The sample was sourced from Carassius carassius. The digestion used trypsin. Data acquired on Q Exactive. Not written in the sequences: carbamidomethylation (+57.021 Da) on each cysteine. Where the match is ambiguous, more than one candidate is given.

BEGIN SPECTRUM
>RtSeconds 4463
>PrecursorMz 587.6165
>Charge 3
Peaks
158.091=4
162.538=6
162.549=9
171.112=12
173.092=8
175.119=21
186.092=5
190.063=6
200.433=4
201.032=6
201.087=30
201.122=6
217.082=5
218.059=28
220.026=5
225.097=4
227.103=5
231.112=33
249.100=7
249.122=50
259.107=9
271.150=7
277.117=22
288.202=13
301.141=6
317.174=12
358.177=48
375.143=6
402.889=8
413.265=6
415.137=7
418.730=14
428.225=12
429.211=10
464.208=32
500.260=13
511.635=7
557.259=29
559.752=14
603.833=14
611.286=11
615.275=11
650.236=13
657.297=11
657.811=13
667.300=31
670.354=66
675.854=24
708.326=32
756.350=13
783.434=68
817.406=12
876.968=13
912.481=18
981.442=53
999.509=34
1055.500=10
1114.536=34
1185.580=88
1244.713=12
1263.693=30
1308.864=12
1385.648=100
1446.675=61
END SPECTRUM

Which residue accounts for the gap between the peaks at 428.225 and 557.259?
The gap equals 129.034 and corresponds to glutamate (E), which has a residue mass of 129.043.

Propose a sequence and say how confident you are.
EFVAEADSEILEHSGK (very strong)

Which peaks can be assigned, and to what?
171.112 int VA
173.092 int AE-CO
201.087 int AE
217.082 int SE
225.097 int HS
249.122 a2+
259.107 b2-H2O+
277.117 b2+
358.177 b3-H2O+
428.225 y4+
429.211 b4-H2O+
500.260 y9++
557.259 y5+
657.811 y12++
670.354 y6+
783.434 y7+
912.481 y8+
999.509 y9+
1114.536 y10+
1185.580 y11+
1385.648 y13+

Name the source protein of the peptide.
DNA helicase (LOC113113384, A0A6P6QSL2, Carassius auratus), residues 1576 to 1591.

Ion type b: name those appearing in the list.
b2.

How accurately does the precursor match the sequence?
The error is +0.7 ppm relative to the theoretical m/z of 587.6161.

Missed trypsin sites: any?
No site was missed.